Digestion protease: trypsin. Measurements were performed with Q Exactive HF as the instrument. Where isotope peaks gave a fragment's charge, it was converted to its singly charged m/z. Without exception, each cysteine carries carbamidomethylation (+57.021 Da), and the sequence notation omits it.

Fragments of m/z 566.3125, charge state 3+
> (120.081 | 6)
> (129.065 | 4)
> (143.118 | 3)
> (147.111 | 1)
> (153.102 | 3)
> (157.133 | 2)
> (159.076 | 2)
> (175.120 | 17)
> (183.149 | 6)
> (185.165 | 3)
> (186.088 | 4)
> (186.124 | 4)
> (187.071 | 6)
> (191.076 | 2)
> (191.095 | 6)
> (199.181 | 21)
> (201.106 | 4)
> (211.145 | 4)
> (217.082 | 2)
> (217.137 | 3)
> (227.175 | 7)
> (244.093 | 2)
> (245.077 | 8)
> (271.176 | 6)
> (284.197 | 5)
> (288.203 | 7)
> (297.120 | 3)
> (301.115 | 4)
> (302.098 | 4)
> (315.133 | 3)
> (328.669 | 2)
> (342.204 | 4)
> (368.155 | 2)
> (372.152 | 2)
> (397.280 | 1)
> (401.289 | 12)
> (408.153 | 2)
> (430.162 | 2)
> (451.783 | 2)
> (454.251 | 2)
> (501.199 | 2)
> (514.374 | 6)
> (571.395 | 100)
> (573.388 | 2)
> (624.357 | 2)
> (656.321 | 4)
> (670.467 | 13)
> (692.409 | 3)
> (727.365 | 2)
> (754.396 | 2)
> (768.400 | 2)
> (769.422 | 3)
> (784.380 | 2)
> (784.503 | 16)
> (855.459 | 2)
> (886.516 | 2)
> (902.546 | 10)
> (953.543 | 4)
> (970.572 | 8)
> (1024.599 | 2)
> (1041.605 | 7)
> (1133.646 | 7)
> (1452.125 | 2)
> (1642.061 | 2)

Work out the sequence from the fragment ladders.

Precursor m/z 566.3125, charge 3+, neutral mass 1695.916 Da.

Beginning at water plus a proton (19.018), read the y ions from the C-terminus:
y1 175.120: +156.102 = R
y2 288.203: +113.083 = L/I
y3 401.289: +113.086 = L/I
y4 514.374: +113.085 = L/I
y5 571.395: +57.021 = G
y6 670.467: +99.072 = V
y7 784.503: +114.036 = N
y 970.572: +186.069 = a gap that may be W, or A + D, or E + G (this step gives no order)
y 1041.605: +71.033 = A
From the last y ion to the whole peptide (MH+): 655.32 = an unread stretch

b series read N-terminus first; origin at a proton (1.007):
b2 227.175: +226.168 = a gap consistent with L/I + L/I
b3 342.204: +115.029 = D
b 656.321: +314.117 = an unread stretch
b 727.365: +71.044 = A
b 784.380: +57.015 = G

Between the cleavages of b 784.380 and y 784.503, by the precursor mass: 129.05 = E

Reading, N- to C-terminus: <226.168>D<314.117>AGENVGLLLR (unresolved stretches are given as masses). Leu and Ile weigh the same, so both are written L.

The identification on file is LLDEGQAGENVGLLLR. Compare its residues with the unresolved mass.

Gap 226.168 -> LL (226.168)
Gap 314.117 -> EGQ (314.123)
Whole peptide: calculated 1695.916 Da, measured 1695.916.

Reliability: confident
Assigned peaks:
175.120: y1
288.203: y2
401.289: y3
514.374: y4
571.395: y5
670.467: y6
784.503: y7
970.572: y9
1041.605: y10
227.175: b2
342.204: b3
656.321: b6
727.365: b7
784.380: b8
271.176: y2-NH3
953.543: y9-NH3
199.181: a2
129.065: internal-AG
159.076: internal-EG-CO
186.088: internal-GQ
187.071: internal-EG
217.082: internal-DE-CO
244.093: internal-EN
245.077: internal-DE
284.197: internal-GLL
297.120: internal-EGQ-H2O
301.115: internal-GEN
302.098: internal-DEG
315.133: internal-EGQ
372.152: internal-AGEN
397.280: internal-GLLL